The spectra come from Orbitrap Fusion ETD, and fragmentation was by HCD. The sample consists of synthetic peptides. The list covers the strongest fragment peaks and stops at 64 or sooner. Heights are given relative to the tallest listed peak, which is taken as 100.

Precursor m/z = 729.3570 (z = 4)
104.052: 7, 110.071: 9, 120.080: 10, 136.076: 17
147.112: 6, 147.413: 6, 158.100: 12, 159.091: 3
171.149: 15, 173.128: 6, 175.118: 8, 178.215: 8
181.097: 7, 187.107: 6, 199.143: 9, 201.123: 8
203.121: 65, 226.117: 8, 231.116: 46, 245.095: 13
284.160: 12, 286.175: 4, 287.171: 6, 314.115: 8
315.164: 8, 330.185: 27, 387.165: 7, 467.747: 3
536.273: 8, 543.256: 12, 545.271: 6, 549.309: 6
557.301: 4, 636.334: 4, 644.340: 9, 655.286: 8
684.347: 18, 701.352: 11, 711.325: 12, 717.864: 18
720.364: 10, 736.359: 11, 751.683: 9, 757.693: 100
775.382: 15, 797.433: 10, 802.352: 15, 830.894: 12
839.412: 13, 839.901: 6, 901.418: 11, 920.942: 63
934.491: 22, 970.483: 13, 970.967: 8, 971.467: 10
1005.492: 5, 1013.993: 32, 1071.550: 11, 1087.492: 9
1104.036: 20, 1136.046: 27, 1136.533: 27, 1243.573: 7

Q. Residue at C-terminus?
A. Arginine (R)

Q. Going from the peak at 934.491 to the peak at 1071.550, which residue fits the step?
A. It works out to 137.059, which fits histidine (H) (residue mass 137.059).

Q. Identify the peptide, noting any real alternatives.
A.
1. MVVVSGAPM[Oxidation]SVYQDYSLHHISQFFR [99%]

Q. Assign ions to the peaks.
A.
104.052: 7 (imm M), 110.071: 9 (imm H), 120.080: 10 (imm F), 136.076: 17 (imm Y)
147.112: 6 (unknown), 147.413: 6 (unknown), 158.100: 12 (unknown), 159.091: 3 (unknown)
171.149: 15 (VV-CO internal), 173.128: 6 (SL-CO internal), 175.118: 8 (y1), 178.215: 8 (unknown)
181.097: 7 (unknown), 187.107: 6 (VS internal), 199.143: 9 (VV internal), 201.123: 8 (SL internal)
203.121: 65 (a2), 226.117: 8 (GAP internal), 231.116: 46 (b2), 245.095: 13 (PM[Oxidation] internal)
284.160: 12 (unknown), 286.175: 4 (VVS internal), 287.171: 6 (unknown), 314.115: 8 (unknown)
315.164: 8 (VSGA internal), 330.185: 27 (b3), 387.165: 7 (unknown), 467.747: 3 (y7++)
536.273: 8 (y8++), 543.256: 12 (unknown), 545.271: 6 (unknown), 549.309: 6 (unknown)
557.301: 4 (unknown), 636.334: 4 (y10++), 644.340: 9 (b7), 655.286: 8 (unknown)
684.347: 18 (y5), 701.352: 11 (unknown), 711.325: 12 (unknown), 717.864: 18 (y11++)
720.364: 10 (unknown), 736.359: 11 (unknown), 751.683: 9 (unknown), 757.693: 100 (y18+++)
775.382: 15 (y12++), 797.433: 10 (y6), 802.352: 15 (unknown), 830.894: 12 (y13-NH3++)
839.412: 13 (y13++), 839.901: 6 (y13++ iso1), 901.418: 11 (unknown), 920.942: 63 (y14++)
934.491: 22 (y7), 970.483: 13 (y15++), 970.967: 8 (unknown), 971.467: 10 (unknown)
1005.492: 5 (y16-NH3++), 1013.993: 32 (y16++), 1071.550: 11 (y8), 1087.492: 9 (unknown)
1104.036: 20 (y18-CH4SO++), 1136.046: 27 (y18++), 1136.533: 27 (y18++ iso1), 1243.573: 7 (y21++)